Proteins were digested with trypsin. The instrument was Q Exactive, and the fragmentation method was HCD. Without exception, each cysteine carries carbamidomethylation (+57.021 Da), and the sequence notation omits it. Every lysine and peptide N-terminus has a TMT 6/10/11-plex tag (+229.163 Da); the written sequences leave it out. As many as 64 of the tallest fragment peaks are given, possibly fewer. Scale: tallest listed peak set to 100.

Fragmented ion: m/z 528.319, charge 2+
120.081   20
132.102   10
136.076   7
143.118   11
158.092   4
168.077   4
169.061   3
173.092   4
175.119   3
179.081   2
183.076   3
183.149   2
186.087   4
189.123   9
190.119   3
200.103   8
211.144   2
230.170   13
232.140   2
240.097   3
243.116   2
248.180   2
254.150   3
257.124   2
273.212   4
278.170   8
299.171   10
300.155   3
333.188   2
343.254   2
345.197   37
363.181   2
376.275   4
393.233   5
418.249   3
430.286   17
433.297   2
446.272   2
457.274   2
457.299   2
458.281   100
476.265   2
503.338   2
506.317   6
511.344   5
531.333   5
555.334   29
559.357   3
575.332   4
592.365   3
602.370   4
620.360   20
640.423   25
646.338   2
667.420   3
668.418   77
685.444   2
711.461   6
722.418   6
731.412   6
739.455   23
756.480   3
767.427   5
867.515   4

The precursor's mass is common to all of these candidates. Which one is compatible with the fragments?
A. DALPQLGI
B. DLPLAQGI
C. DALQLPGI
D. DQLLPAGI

B, sequence DLPLAQGI. Matched b and y fragment ions: 4 for A, 8 for B, 4 for C and 4 for D.

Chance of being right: 99%
Fragment matches: y1 = 132.102, internal-QG-CO = 158.092, internal-LP-CO = 183.149, internal-QG = 186.087, y2 = 189.123, internal-AQ = 200.103, internal-LP = 211.144, tag ion = 230.170, internal-AQG = 257.124, y3-H2O = 299.171, y3-NH3 = 300.155, b1 = 345.197, a2 = 430.286, b2 = 458.281, b3 = 555.334, a4 = 640.423, b4 = 668.418, a5 = 711.461, b5 = 739.455, b6 = 867.515